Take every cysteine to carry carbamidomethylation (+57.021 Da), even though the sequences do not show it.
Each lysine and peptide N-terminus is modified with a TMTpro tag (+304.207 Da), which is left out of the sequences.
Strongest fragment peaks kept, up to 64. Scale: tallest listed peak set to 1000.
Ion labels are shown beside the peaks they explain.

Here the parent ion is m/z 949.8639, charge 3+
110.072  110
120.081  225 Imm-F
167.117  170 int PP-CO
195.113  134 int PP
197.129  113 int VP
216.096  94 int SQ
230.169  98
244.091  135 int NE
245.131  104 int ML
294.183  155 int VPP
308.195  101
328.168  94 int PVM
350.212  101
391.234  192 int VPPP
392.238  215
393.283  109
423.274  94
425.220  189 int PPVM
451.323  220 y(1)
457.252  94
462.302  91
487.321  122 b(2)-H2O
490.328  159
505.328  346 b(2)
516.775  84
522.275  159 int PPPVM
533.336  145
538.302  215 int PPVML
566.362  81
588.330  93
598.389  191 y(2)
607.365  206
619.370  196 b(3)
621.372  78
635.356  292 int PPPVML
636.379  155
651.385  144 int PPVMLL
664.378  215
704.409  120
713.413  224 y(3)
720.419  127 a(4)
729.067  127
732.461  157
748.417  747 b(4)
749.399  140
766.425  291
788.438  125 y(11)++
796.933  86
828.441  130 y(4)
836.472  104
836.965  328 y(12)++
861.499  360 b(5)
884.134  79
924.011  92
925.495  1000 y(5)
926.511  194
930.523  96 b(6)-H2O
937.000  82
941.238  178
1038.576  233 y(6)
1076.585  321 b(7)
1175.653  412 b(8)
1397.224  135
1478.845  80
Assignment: SINELSQVPPPVMLLPDDFK
Match probability: 99%
Not ruled out: -
Mods: only the fixed ones | Formula: C118[13C]14H213N25[15N]4O37S | Theoretical neutral mass: 2846.5749 Da | Intensity explained: 65% | Organism: Homo sapiens | Termini: one end was not made by the enzyme

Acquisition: This one is from Homo sapiens. Experimental condition: run type: fraction series; material: spinal cord tissue; extract: high-pH reversed-phase peptide fraction; fraction: 06. Peptides were generated by digestion with trypsin. Run on Orbitrap Astral, fragmented with HCD.